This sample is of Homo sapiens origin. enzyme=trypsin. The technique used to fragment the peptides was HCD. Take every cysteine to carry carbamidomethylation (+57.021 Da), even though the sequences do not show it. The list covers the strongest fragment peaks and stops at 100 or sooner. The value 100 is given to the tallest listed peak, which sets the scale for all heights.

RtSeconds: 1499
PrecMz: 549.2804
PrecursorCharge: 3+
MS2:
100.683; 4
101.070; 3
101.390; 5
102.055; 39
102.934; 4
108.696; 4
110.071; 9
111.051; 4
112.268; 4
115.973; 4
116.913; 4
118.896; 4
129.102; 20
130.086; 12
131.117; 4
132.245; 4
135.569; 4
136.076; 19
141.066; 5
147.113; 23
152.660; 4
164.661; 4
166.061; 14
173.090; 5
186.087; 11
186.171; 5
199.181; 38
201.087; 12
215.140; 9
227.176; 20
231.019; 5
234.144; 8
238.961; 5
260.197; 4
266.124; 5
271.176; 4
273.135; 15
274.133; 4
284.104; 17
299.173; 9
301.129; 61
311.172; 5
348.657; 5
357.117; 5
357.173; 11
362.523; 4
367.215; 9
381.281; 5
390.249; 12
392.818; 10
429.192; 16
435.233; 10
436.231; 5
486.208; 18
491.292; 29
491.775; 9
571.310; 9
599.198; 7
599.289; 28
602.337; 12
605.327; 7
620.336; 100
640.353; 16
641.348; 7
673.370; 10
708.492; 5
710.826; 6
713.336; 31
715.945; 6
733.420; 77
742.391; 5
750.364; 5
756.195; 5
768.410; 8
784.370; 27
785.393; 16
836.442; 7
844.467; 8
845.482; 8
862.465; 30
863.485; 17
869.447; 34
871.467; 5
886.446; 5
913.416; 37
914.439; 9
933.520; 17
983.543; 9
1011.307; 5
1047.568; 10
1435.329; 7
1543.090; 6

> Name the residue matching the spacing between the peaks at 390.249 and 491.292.
Between the peaks lies a gap of 101.043, matching threonine (T), for which the residue mass is 101.048.

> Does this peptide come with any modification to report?
The answer is no.

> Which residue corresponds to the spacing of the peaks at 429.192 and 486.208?
Gap: 57.016 | Match: glycine (G) | Residue mass: 57.021

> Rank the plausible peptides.
YHQGINAEIETRSK
Estimated confidence: 0.99

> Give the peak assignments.
147.113 y1 +K | 234.144 y2 +S | 390.249 y3 +R | 491.292 y4 +T | 620.336 y5 +E | 733.420 y6 +I | 367.215 y6++ | 862.465 y7 +E | 301.129 b2 +YH | 429.192 b3 +Q | 486.208 b4 +G | 599.289 b5 +I | 713.336 b6 +N | 357.173 b6++ | 784.370 b7 +A | 913.416 b8 +E | 750.364 b13++ | 129.102 y1-H2O | 130.086 y1-NH3 | 602.337 y5-H2O | 844.467 y7-H2O | 348.657 b6-NH3++ | 273.135 a2 | 173.090 int. AE-CO | 186.087 int. QG | 201.087 int. AE | 266.124 int. HQ | 299.173 int. QGI | 436.231 int. HQGI | 101.070 Imm-Q | 102.055 Imm-E | 110.071 Imm-H | 136.076 Imm-Y